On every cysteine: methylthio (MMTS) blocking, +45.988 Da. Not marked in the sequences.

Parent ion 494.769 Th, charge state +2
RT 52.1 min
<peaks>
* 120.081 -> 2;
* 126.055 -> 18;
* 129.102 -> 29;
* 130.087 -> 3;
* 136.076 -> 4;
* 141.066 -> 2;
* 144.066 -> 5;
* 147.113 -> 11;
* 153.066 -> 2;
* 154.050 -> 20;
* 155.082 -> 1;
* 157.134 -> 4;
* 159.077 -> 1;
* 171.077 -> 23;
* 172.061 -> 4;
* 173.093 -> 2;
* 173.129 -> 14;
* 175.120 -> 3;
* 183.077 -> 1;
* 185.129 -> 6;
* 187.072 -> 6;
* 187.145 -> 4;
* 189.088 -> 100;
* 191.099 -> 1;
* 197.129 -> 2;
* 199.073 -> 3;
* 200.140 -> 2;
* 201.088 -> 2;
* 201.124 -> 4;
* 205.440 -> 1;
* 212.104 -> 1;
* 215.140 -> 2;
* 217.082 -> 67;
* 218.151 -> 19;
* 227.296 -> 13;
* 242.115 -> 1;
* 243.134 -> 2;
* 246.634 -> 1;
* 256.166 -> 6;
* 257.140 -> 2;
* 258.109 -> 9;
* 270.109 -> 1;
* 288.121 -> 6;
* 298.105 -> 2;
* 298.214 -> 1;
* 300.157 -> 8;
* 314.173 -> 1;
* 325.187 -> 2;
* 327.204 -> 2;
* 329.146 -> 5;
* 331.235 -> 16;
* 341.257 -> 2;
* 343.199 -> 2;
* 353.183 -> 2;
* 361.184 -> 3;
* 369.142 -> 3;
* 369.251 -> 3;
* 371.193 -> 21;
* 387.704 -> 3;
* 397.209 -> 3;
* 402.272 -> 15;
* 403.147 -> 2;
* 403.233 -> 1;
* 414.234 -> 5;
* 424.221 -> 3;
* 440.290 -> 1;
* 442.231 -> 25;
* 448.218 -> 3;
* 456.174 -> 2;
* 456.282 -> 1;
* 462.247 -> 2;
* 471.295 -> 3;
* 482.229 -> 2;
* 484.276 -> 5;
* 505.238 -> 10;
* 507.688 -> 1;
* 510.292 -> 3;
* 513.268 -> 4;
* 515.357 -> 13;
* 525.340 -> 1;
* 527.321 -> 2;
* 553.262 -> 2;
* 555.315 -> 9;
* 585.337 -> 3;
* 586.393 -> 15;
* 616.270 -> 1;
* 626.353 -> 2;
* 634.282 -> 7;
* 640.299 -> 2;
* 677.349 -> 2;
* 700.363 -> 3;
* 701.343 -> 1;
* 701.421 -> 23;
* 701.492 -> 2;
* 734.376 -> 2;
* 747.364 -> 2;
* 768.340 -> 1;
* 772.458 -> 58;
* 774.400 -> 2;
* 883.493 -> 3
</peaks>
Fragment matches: y1 at 147.113 | y2 at 218.151 | y3 at 331.235 | y4 at 402.272 | y5 at 515.357 | y6 at 586.393 | y7 at 701.421 | y8 at 772.458 | b2 at 217.082 | b3 at 288.121 | b4 at 403.147 | y1-H2O at 129.102 | y1-NH3 at 130.087 | y2-H2O at 200.140 | y2-NH3 at 201.124 | y9-H2O at 883.493 | b2-H2O at 199.073 | b3-H2O at 270.109 | b5-H2O at 456.174 | b7-H2O at 640.299 | a2 at 189.088 | int(AL-CO) at 157.134 | int(AD-CO) at 159.077 | int(EA-CO) at 173.093 | int(EA-H2O) at 183.077 | int(AL) at 185.129 | int(AD) at 187.072 | int(EA) at 201.088 | int(ALA) at 256.166 | int(ADA) at 258.109 | int(LAI) at 298.214 | int(DAL) at 300.157 | int(ALAI) at 369.251 | int(ADAL) at 371.193
Ranking:
1) SEADALAIAK: 0.99
Modified residues: none
Elemental formula: C42H73N11O16
Cleavages seen: 8 of 9
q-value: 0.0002
Neutral mass: 987.523 Da
Residues whose order the peaks leave open: S1-E2

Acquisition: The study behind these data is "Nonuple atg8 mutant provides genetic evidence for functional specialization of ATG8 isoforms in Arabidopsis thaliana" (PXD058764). Organism: Arabidopsis thaliana. The study tests whether the nine ATG8 isoforms of Arabidopsis thaliana have specialised functions, using a nonuple atg8 mutant complemented with single isoforms. Proximity labelling proteomics (TurboID fused to ATG8A or ATG8H, with TurboID alone as control) in seedlings under nitrogen starvation or control medium identifies isoform-specific interactors. Sample details: strain: Col-0; material: seedlings, 7-day-old; extract: streptavidin pull-down of biotinylated proteins, on-bead trypsin digest. Digest: trypsin. Instrument = Orbitrap Exploris 480; fragmentation = HCD.